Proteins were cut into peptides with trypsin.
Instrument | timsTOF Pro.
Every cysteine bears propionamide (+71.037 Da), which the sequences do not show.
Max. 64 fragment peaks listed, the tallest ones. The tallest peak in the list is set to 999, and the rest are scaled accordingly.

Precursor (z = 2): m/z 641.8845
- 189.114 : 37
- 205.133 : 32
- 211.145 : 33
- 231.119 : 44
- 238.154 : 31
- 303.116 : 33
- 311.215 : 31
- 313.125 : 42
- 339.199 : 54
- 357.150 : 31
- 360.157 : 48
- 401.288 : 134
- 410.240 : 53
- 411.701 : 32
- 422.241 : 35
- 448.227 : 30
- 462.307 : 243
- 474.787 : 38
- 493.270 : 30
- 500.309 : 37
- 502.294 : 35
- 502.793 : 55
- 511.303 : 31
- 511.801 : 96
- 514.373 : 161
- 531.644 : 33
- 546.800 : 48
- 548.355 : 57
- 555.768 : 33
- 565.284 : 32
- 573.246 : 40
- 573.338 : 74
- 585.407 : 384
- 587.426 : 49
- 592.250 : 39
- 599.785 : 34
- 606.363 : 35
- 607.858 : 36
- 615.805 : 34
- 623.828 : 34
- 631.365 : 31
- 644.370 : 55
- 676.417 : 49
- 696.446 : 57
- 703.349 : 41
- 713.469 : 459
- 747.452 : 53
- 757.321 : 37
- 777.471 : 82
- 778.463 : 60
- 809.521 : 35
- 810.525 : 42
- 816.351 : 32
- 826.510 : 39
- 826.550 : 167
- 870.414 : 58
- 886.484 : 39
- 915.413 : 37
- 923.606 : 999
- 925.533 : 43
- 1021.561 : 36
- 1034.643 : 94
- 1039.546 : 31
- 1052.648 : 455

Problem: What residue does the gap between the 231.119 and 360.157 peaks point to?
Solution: The difference is 129.038, which corresponds to glutamate (E), residue mass 129.043.

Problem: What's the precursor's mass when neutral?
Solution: 1281.754 Da; that is (m/z − 1.00728) times 2.

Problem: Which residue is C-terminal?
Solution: That is arginine (R).

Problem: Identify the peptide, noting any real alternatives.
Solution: MVEPLQAILIR
Estimated confidence: 99%

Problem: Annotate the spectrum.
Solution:
m/z 923.606: y8+
m/z 713.469: y6+
m/z 1052.648: y9+
m/z 585.407: y5+
m/z 462.307: y8++
m/z 826.550: y7+
m/z 514.373: y4+
m/z 401.288: y3+
m/z 1034.643: y9-H2O+
m/z 696.446: y6-NH3+
m/z 410.240: int PLQA
m/z 360.157: b3+
m/z 231.119: b2+
m/z 809.521: y7-NH3+
m/z 211.145: int PL